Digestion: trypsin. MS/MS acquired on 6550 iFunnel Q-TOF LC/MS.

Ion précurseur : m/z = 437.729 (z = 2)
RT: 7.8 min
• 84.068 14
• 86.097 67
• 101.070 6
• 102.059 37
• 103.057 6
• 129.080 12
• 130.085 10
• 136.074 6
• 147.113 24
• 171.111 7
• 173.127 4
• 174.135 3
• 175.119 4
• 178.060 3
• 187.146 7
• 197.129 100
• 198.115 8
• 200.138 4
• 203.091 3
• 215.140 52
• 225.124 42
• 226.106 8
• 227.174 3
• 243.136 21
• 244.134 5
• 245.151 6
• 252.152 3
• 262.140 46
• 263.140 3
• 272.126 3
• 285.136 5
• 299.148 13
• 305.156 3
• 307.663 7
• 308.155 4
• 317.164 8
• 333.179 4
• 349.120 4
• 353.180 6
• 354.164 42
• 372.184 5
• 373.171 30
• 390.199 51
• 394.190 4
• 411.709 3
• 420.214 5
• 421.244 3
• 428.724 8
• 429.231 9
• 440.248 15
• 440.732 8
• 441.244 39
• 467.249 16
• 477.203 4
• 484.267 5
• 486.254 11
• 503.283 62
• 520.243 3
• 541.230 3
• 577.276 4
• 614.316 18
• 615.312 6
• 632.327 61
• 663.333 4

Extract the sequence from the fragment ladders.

The precursor appears at m/z 437.729 with charge 2+; its neutral mass is 873.443 Da.

The y series goes from the C-terminus, and its starting value is water plus a proton (19.018):
y1 147.113: +128.095 = K
y2 262.140: +115.027 = D
y3 390.199: +128.059 = Q
y4 503.283: +113.084 = L/I
y5 632.327: +129.044 = E
From the last y ion to the intact peptide (MH+): 242.12 = a gap that could be E + L/I, or K + N

Together the steps give <gap 242.12>ELQDK, with each open stretch written as its mass. L is written for L/I.

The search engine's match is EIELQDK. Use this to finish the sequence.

242.12 = EI (calculated 242.127)
Calculated mass 873.444 Da; observed 873.443 Da.

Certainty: 99%
Labelled peaks:
ion	m/z
imm(L/I)	86.097
imm(Q)	101.070
y1-NH3	130.085
y1	147.113
a2	215.140
b2-H2O	225.124
b2	243.136
y2	262.140
y5-H2O++	307.663
y5-NH3++	308.155
b3-H2O	354.164
y3-H2O	372.184
y3-NH3	373.171
y3	390.199
p-H2O++	428.724
b4-H2O	467.249
y4-NH3	486.254
y4	503.283
y5-H2O	614.316
y5	632.327